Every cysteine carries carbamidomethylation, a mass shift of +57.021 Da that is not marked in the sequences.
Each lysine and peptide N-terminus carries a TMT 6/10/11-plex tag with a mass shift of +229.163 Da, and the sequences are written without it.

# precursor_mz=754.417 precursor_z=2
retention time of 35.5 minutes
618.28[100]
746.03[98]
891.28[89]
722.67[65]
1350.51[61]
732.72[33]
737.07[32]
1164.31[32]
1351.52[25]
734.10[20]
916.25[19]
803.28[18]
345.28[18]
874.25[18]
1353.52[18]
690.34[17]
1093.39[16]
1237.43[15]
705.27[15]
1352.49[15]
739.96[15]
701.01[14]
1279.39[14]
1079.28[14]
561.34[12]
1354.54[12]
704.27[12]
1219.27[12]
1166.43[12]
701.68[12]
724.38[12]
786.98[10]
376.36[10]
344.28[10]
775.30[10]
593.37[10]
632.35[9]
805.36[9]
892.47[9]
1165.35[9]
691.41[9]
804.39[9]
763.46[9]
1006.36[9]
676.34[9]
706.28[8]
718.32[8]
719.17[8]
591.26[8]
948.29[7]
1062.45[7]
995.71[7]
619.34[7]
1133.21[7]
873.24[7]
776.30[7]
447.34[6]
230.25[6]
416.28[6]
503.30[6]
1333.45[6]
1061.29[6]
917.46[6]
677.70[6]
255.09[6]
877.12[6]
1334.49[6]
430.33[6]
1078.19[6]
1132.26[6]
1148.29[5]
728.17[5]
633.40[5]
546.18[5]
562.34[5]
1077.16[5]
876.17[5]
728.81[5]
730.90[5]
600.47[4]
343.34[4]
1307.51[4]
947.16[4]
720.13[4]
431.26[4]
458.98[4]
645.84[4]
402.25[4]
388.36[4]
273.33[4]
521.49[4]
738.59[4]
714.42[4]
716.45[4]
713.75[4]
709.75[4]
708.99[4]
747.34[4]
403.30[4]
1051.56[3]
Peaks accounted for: 1164.31: y9+; 561.34: y3+; 704.27: b4+; 376.36: y1+; 344.28: b1+; 775.30: b5+; 632.35: y4+; 1165.35: y9+ 13C; 676.34: a4+; 591.26: b3+; 447.34: y2+; 430.33: y2-NH3+; 562.34: y3+ 13C; 716.45: y5-NH3+
Call: NSCLATANAK, 0.99
Chemical formula: C57[13C]8H112N16[15N]2O20S; Monoisotopic mass: 1506.8230 Da; Bonds covered: 8 of 9; Protein match: Zinc finger protein 318 (ZNF318, Q5VUA4); Protein positions: 1557-1566; Taxon: Homo sapiens

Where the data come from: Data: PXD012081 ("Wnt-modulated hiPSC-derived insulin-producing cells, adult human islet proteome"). Sample: Homo sapiens. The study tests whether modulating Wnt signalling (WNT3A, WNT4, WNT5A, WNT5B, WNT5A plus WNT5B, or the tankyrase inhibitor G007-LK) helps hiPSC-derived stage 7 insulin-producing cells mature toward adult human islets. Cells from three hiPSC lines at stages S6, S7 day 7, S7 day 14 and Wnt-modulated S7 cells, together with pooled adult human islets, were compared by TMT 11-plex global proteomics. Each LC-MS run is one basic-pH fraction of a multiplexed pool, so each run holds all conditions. Experimental condition: run type: fraction series; material: hiPSC-derived pancreatic endocrine cells and adult pancreatic islets (mixed in TMT pool); extract: basic pH reversed-phase peptide fraction. The digesting enzyme was trypsin. Spectra were recorded on Orbitrap Fusion using CID fragmentation. Low-resolution MS/MS; allow 0.5 m/z on fragment masses.